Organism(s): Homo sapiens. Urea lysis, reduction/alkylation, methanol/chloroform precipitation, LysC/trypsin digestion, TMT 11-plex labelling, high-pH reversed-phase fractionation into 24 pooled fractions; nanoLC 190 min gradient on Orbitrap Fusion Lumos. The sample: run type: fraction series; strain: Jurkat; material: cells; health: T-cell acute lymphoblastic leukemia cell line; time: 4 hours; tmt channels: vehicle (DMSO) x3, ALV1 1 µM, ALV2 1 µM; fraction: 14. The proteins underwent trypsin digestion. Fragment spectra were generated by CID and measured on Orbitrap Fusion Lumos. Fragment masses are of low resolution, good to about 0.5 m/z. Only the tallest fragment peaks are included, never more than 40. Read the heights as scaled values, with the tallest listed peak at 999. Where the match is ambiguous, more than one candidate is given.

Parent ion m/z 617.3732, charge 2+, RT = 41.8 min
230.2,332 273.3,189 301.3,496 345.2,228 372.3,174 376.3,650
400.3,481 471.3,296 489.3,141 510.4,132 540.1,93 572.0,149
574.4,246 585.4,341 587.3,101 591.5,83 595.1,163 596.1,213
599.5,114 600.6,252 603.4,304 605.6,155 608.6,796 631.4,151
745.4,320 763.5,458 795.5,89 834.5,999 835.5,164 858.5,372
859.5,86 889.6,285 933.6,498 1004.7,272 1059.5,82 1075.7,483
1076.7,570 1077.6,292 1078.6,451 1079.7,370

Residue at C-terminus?
Lysine, i.e. K.

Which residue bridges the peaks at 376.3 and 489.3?
Between the peaks lies a gap of 113.0, matching leucine or isoleucine (L/I), for which the residue mass is 113.1.

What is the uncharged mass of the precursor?
Neutral mass: 1232.732 Da; formula: (m/z − 1.00728) × 2.

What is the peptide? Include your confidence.
(tmt)-AVAC(cam)NIK(tmt) (prob. 0.99)

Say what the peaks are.
834.5,y5
608.6,precursor-H2O^2
376.3,y1
933.6,y6
301.3,b1
400.3,b2
763.5,y4
858.5,b6
585.4,y3-H2O
745.4,b5
603.4,y3
471.3,b3
273.3,a1
372.3,a2
835.5,y5+i
631.4,b4
489.3,y2
859.5,b6+i